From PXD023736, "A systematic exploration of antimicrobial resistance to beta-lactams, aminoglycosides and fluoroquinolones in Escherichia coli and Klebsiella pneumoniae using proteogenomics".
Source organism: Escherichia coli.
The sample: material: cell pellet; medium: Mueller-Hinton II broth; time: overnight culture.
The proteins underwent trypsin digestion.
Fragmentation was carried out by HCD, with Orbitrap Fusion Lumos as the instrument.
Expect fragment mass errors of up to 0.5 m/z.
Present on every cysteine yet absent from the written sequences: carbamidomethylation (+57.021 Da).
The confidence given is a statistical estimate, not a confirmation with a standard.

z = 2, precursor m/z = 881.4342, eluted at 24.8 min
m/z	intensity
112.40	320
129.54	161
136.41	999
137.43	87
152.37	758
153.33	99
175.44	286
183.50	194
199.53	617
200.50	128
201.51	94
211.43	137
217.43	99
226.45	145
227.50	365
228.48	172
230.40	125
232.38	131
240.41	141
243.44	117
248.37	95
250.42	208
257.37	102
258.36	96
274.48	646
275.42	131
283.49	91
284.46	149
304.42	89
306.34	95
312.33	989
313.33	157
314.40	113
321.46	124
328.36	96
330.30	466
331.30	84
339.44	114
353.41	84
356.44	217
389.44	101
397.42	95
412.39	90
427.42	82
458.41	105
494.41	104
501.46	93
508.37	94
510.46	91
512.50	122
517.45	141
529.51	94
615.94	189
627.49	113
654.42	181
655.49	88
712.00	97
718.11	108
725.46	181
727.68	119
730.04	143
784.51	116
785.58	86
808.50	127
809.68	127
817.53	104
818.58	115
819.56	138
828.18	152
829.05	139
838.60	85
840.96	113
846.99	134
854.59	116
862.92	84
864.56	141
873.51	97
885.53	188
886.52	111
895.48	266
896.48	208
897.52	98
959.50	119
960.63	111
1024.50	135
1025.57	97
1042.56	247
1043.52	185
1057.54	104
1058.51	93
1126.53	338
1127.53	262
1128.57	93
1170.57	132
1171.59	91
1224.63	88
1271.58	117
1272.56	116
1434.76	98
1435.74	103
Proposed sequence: LIEATQFSM(+15.99)AHQDVR
Estimated confidence: very high, 99%
Chemical formula: C75H120N22O25S; Monoisotopic mass: 1760.8516 Da; Mass error: +1.3 ppm; Cleavages seen: 10 of 14; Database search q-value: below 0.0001; Protein match: Beta sliding clamp (dnaN, P0A990); Stretches of unproven order: T5-F7, S8-M9
Fragment matches: 274.48: y2+; 199.53: a2+; 227.50: b2+; 175.44: y1+; 356.44: b3+; 654.42: y5+; 725.46: y6+; 517.45: y4+; 959.50: y8+; 257.37: y2-NH3+; 389.44: y3+; 328.36: a3+; 510.46: b5-H2O+; 655.49: y5+ M+1; 427.42: b4+